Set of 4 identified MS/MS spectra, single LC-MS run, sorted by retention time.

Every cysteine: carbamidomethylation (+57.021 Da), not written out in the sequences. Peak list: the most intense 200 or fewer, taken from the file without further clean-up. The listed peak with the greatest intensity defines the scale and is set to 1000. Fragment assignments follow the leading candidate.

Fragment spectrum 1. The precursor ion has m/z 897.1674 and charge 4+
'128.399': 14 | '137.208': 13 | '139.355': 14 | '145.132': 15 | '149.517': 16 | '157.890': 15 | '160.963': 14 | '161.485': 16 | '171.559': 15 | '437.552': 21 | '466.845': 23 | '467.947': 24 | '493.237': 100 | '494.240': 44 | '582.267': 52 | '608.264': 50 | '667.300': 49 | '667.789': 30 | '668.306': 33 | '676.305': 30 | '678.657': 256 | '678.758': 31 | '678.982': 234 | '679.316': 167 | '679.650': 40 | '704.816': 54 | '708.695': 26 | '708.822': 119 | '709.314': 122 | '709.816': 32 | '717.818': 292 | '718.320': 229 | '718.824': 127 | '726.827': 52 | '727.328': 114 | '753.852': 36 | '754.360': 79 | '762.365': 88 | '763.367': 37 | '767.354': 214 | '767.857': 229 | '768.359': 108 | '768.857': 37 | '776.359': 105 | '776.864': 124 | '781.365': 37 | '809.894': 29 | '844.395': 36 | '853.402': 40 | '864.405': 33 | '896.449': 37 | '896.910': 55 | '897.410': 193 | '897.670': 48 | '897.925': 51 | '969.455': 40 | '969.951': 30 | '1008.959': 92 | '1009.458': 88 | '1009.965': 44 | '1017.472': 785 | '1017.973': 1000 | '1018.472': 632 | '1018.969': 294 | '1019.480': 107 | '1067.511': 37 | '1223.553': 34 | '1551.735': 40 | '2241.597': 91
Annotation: 493.24 y5, 608.26 y6, 844.40 y8, 1223.55 y11, 781.37 y14^2, 809.89 y15^2, 1017.47 y20^2, 678.66 y20^3, 727.33 b8, 864.41 b9, 582.27 b12^2, 676.31 b14^2, 726.83 b15^2, 1551.74 b16, 776.36 b16^2, 853.40 b18^2, 1008.96 y20-NH3^2, 709.31 b8-H2O, 667.30 b14-H2O^2, 667.79 b14-NH3^2, 717.82 b15-H2O^2, 767.35 b16-H2O^2, 767.86 b16-NH3^2, 494.24 y5 isotope, 718.32 b15-H2O^2 isotope, 718.82 b15-H2O^2 2nd isotope, 768.36 b16-NH3^2 isotope, 768.86 b16-NH3^2 2nd isotope, 776.86 b16^2 isotope, 1009.46 y20-NH3^2 isotope, 1009.97 y20-NH3^2 2nd isotope, 1017.97 y20^2 isotope, 1018.47 y20^2 2nd isotope, 1018.97 y20^2 3rd isotope
Candidate sequences:
- LSGSGTHSHGNQSTTVPGSSSGPLQNHQHVDSSSGR selected as M+1 (90%)

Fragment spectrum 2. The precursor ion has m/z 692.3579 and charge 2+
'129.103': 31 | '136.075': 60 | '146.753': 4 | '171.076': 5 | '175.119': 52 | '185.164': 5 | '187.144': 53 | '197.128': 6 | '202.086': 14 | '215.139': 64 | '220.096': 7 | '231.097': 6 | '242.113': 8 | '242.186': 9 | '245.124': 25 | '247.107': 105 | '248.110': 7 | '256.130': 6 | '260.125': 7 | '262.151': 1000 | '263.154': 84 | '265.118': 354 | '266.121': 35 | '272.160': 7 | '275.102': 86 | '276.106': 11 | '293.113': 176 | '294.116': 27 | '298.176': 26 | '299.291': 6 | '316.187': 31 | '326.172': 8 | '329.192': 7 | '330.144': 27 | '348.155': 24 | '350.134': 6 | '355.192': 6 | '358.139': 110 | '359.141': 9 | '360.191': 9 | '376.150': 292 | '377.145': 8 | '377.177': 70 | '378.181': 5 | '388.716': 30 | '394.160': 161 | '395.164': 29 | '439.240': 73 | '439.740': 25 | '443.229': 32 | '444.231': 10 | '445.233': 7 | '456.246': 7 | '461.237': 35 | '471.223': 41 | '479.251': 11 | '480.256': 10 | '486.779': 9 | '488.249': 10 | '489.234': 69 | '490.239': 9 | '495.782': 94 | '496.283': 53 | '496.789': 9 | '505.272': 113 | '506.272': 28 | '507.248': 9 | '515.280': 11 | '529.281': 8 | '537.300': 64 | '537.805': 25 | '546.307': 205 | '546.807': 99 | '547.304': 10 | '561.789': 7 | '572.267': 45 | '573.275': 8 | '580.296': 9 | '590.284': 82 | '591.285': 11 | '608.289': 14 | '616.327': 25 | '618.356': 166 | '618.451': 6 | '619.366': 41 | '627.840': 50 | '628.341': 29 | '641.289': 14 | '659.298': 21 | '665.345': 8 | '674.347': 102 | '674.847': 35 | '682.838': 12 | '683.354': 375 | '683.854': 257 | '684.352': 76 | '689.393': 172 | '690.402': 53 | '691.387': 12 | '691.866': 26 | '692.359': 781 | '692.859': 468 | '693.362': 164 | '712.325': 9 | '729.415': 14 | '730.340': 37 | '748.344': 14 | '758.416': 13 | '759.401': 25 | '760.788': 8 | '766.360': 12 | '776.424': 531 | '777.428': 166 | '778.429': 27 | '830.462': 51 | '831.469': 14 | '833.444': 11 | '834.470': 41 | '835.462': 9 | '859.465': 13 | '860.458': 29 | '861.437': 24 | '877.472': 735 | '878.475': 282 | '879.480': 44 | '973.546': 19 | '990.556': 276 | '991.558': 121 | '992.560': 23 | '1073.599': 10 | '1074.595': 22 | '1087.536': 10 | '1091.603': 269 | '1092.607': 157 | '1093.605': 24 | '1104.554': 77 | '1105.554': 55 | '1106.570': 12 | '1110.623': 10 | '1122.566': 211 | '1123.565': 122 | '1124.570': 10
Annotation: 175.12 y1, 262.15 y2, 377.18 y3, 505.27 y4, 618.36 y5, 689.39 y6, 776.42 y7, 388.72 y7^2, 877.47 y8, 439.24 y8^2, 990.56 y9, 495.78 y9^2, 1091.60 y10, 546.31 y10^2, 627.84 y11^2, 293.11 b2, 394.16 b3, 507.25 b4, 608.29 b5, 766.36 b7, 1122.57 b10, 561.79 b10^2, 245.12 y2-NH3, 488.25 y4-NH3, 758.42 y7-H2O, 759.40 y7-NH3, 859.47 y8-H2O, 486.78 y9-H2O^2, 1073.60 y10-H2O, 537.30 y10-H2O^2, 275.10 b2-H2O, 376.15 b3-H2O, 489.23 b4-H2O, 590.28 b5-H2O, 748.34 b7-H2O, 861.44 b8-H2O, 1104.55 b10-H2O, 265.12 a2, 479.25 a4, 580.30 a5, 683.35 parent-H2O^2, 692.36 parent^2, 187.14 int TL-CO, 197.13 int TL-H2O, 215.14 int TL, 242.11 int TSA-H2O, 242.19 int LK, 260.13 int TSA, 272.16 int SAL, 298.18 int TLT-H2O, 316.19 int TLT, 136.08 imm(Y), 263.15 y2 isotope, 266.12 a2 isotope, 276.11 b2-H2O isotope, 294.12 b2 isotope, 378.18 y3 isotope, 395.16 b3 isotope, 439.74 y8^2 isotope, 490.24 b4-H2O isotope, 496.28 y9^2 isotope, 496.79 y9^2 2nd isotope, 506.27 y4 isotope, 537.81 y10-H2O^2 isotope, 546.81 y10^2 isotope, 547.30 y10^2 2nd isotope, 591.29 b5-H2O isotope, 628.34 y11^2 isotope, 683.85 parent-H2O^2 isotope, 684.35 parent-H2O^2 2nd isotope, 690.40 y6 isotope, 692.86 parent^2 isotope, 693.36 parent^2 2nd isotope, 777.43 y7 isotope, 778.43 y7 2nd isotope, 878.48 y8 isotope, 879.48 y8 2nd isotope, 991.56 y9 isotope, 992.56 y9 2nd isotope, 1092.61 y10 isotope, 1093.61 y10 2nd isotope, 1105.55 b10-H2O isotope, 1123.57 b10 isotope, 1124.57 b10 2nd isotope
Candidate sequences:
- EYTLTSALKDSR (99%)

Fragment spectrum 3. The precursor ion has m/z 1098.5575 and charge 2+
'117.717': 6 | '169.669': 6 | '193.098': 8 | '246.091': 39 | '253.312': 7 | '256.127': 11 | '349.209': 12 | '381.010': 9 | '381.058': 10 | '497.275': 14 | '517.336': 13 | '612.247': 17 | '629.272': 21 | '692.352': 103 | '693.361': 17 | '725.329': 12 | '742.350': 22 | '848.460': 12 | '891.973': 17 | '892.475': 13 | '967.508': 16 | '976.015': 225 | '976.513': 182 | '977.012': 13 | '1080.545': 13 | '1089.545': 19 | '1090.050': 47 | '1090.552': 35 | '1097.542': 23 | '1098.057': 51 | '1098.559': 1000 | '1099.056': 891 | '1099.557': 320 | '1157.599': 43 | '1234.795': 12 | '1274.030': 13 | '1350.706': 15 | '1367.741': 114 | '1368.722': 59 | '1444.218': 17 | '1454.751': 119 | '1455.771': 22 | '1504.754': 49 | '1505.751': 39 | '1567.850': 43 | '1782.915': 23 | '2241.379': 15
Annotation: 349.21 y3, 692.35 y7, 1157.60 y11, 1367.74 y13, 1454.75 y14, 1567.85 y15, 848.46 y17^2, 1782.92 y18, 891.97 y18^2, 976.02 y20^2, 246.09 b2, 629.27 b7, 742.35 b8, 1504.75 b15, 1350.71 y13-NH3, 967.51 y20-NH3^2, 612.25 b7-NH3, 725.33 b8-NH3, 1089.55 parent-H2O^2, 1090.05 parent-NH3^2, 1098.56 parent^2, 256.13 int PAS, 497.28 int PASGAL, 693.36 y7 isotope, 892.48 y18^2 isotope, 976.51 y20^2 isotope, 977.01 y20^2 2nd isotope, 1090.55 parent-NH3^2 isotope, 1099.06 parent^2 isotope, 1099.56 parent^2 2nd isotope, 1505.75 b15 isotope
Candidate sequences:
- MNPASGALSPLPRPN[Deamidated]GTANTTK (90%)

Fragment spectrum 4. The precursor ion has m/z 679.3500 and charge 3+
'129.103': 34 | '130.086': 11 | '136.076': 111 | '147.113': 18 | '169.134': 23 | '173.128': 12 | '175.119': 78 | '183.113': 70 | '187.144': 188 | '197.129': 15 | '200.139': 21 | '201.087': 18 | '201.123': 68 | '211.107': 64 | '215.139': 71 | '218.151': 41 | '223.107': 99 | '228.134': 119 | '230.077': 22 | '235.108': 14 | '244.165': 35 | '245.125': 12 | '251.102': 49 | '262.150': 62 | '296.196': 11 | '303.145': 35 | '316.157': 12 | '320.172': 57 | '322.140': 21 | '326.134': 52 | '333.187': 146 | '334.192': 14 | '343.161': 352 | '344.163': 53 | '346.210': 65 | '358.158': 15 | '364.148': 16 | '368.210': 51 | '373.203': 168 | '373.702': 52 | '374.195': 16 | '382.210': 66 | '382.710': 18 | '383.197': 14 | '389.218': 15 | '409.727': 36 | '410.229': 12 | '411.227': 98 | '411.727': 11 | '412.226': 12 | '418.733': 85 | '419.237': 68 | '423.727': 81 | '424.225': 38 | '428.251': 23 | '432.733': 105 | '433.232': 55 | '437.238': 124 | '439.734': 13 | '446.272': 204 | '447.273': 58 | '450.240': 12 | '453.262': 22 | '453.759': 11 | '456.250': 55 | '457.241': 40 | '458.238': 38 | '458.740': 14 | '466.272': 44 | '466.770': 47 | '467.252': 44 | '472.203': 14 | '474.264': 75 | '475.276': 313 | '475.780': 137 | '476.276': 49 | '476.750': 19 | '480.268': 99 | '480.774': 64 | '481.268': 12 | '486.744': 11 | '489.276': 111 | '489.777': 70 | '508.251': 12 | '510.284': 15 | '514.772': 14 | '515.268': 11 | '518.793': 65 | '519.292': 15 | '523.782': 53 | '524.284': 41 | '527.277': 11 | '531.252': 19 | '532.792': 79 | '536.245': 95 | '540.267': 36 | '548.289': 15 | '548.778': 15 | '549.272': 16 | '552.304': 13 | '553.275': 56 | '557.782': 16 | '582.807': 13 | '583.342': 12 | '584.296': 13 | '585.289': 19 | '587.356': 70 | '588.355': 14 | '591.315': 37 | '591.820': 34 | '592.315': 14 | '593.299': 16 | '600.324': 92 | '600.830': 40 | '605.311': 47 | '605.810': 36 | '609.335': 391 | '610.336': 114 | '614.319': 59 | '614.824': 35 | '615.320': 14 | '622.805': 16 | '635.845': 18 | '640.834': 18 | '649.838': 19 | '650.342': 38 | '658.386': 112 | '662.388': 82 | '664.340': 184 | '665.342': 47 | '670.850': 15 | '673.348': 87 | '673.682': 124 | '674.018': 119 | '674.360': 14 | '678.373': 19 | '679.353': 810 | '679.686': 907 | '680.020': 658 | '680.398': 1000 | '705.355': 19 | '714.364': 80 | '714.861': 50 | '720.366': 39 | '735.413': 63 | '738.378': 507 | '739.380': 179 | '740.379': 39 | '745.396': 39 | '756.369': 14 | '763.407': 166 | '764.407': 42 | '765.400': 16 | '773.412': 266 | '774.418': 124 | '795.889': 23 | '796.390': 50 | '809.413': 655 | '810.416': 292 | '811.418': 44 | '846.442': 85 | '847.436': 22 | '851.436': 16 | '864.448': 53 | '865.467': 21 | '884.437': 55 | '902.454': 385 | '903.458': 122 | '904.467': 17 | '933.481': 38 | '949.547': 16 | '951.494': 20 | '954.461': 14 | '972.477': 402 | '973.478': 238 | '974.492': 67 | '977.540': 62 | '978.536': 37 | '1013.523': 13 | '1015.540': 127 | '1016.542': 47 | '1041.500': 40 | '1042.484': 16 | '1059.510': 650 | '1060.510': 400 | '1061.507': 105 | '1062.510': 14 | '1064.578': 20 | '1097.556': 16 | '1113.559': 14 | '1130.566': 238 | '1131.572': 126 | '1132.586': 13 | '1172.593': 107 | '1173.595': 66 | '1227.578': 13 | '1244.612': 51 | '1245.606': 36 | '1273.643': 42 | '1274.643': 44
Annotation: 175.12 y1, 262.15 y2, 333.19 y3, 446.27 y4, 609.34 y5, 738.38 y6, 809.41 y7, 972.48 y8, 486.74 y8^2, 1059.51 y9, 1172.59 y10, 1273.64 y11, 320.17 b2, 536.25 b4, 664.34 b5, 763.41 b6, 382.21 b6^2, 432.73 b7^2, 977.54 b8, 489.28 b8^2, 1064.58 b9, 532.79 b9^2, 614.32 b10^2, 649.84 b11^2, 714.36 b12^2, 795.89 b13^2, 245.13 y2-NH3, 720.37 y6-H2O, 954.46 y8-H2O, 1041.50 y9-H2O, 1042.48 y9-NH3, 303.15 b2-NH3, 745.40 b6-H2O, 373.20 b6-H2O^2, 846.44 b7-H2O, 423.73 b7-H2O^2, 480.27 b8-H2O^2, 523.78 b9-H2O^2, 605.31 b10-H2O^2, 640.83 b11-H2O^2, 705.36 b12-H2O^2, 508.25 a4, 735.41 a6, 949.55 a8, 673.35 parent-H2O^3, 673.68 parent-NH3^3, 679.35 parent^3, 173.13 int VT-CO, 183.11 int VT-H2O, 187.14 int TI-CO, 197.13 int TI-H2O, 201.09 int AE, 201.12 int VT, 215.14 int TI, 223.11 int SY-CO, 235.11 int YA, 251.10 int SY, 322.14 int SYA, 364.15 int YAE, 136.08 imm(Y), 334.19 y3 isotope, 373.70 b6-H2O^2 isotope, 382.71 b6^2 isotope, 424.23 b7-H2O^2 isotope, 433.23 b7^2 isotope, 447.27 y4 isotope, 480.77 b8-H2O^2 isotope, 489.78 b8^2 isotope, 524.28 b9-H2O^2 isotope, 605.81 b10-H2O^2 isotope, 610.34 y5 isotope, 614.82 b10^2 isotope, 665.34 b5 isotope, 674.02 parent-NH3^3 isotope, 679.69 parent^3 isotope, 680.02 parent^3 2nd isotope, 714.86 b12^2 isotope, 739.38 y6 isotope, 740.38 y6 2nd isotope, 764.41 b6 isotope, 810.42 y7 isotope, 811.42 y7 2nd isotope, 973.48 y8 isotope, 978.54 b8 isotope, 1060.51 y9 isotope, 1061.51 y9 2nd isotope, 1062.51 y9 3rd isotope, 1173.60 y10 isotope, 1274.64 y11 isotope
Candidate sequences:
- YRSEKVTISYAEYIASR (99%)

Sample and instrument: The biological source of the sample is Homo sapiens. Protease for the digest: trypsin. These are HCD spectra.